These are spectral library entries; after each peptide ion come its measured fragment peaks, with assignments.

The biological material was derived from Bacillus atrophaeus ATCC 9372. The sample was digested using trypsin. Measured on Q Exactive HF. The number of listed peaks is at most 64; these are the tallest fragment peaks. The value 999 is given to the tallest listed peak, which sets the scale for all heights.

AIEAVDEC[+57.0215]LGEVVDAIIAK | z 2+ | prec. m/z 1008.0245
147.112 110 y1
157.133 503 a2
185.128 588 b2
201.087 142 EA internal
216.097 166
218.150 261 y2
245.076 55 DE internal
254.150 50
282.145 91 EAV-H2O internal
286.140 72 AVD internal
300.155 152 EAV internal
314.171 574 b3
329.182 118
331.234 395 y3
342.166 77
357.215 64 a4
371.192 216
385.207 808 b4
397.168 74
399.222 52 LGEV internal
405.106 91 DEC[+57.0215] internal
413.243 72
415.182 136 EAVD internal
439.252 63
444.317 142 y4
456.280 106 a5
484.277 231 b5
498.293 51
515.355 296 y5
589.233 55
599.306 122 b6
629.279 63
630.383 275 y6
684.359 135
704.257 74
728.345 83 b7
729.454 249 y7
797.429 66
803.324 75
828.519 257 y8
844.383 52
888.372 85 b8
902.392 109
957.568 164 y9
958.545 61
973.429 56
1001.458 52 b9
1014.583 999 y10
1086.503 49
1088.463 89
1102.035 125
1102.520 94
1127.667 393 y11
1187.536 76
1201.537 80
1287.698 472 y12
1289.680 50
1398.733 69 y13-H2O
1416.743 282 y13
1418.716 52
1531.768 881 y14
1630.835 239 y15
1701.881 117 y16
1830.902 49 y17
Estimated confidence: very high, 99%

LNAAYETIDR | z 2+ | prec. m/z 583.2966
84.044 28 imm. E-H2O
84.081 54
86.097 980 imm. L/I
87.056 32 imm. N
120.081 51
129.102 137
130.087 27
136.075 180 imm. Y
141.102 37
147.113 35
158.093 87 y1-NH3
175.119 417 y1
183.113 227
186.087 111 NA internal
187.107 28
200.139 150 a2
207.111 41 AY-CO internal
211.107 192 b2-NH3
212.103 53
215.139 82 TI internal
228.134 834 b2
235.108 29 AY internal
243.133 39
254.150 95
257.125 104 NAA internal
265.117 45 YE-CO internal
280.165 29
281.158 31 b3-H2O
282.144 60 b3-NH3
290.144 47 y2
293.113 81 YE internal
299.171 443 b3
325.187 326
342.211 33 a4
353.180 94 b4-NH3
370.205 60 b4
398.696 25 y6^2
403.229 54 y3
404.226 26
420.188 36 NAAY internal
487.251 38 y4-NH3
500.725 41
503.293 30
504.279 307 y4
518.228 37
574.308 50
615.312 82 y5-H2O
621.295 31
624.342 29
631.346 32
633.320 436 y5
635.312 27
654.858 35
744.441 38
746.879 28
785.402 28
795.908 31
796.382 999 y6
867.419 539 y7
873.477 56
922.455 65
938.456 678 y8
938.671 38
1052.497 127 y9
Estimated confidence: very high, 99%